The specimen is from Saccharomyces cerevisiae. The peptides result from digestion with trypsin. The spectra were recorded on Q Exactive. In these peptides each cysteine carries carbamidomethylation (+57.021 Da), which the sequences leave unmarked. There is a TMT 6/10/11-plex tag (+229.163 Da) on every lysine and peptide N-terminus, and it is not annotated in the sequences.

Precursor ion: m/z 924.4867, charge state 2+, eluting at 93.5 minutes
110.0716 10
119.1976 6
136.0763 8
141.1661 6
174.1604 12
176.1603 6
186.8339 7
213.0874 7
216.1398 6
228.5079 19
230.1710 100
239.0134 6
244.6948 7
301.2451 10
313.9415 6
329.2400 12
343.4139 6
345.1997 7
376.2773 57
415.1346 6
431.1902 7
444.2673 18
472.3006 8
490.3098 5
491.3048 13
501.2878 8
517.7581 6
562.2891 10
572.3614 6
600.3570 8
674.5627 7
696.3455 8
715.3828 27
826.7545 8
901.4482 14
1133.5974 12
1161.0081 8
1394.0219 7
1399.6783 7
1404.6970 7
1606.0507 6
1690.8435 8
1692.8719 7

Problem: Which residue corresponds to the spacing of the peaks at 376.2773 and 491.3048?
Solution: The peaks are 115.0275 apart, matching aspartate (D) with residue mass 115.0269.

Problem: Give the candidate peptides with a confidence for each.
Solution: VDGVDGEVELDDK (confident, 99%)

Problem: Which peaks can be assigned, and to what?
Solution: 230.17 (intact tag), 376.28 (y1), 715.38 (b5), 444.27 (b2), 901.45 (b7), 491.30 (y2), 329.24 (b1), 1133.60 (y8), 301.25 (a1), 501.29 (b3), 600.36 (b4), 572.36 (a4)

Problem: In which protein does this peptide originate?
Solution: Glycine--tRNA ligase 1, mitochondrial (GRS1, P38088), residues 497 to 509.

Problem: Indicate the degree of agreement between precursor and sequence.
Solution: The error is +1.2 ppm, given a calculated m/z of 924.4856.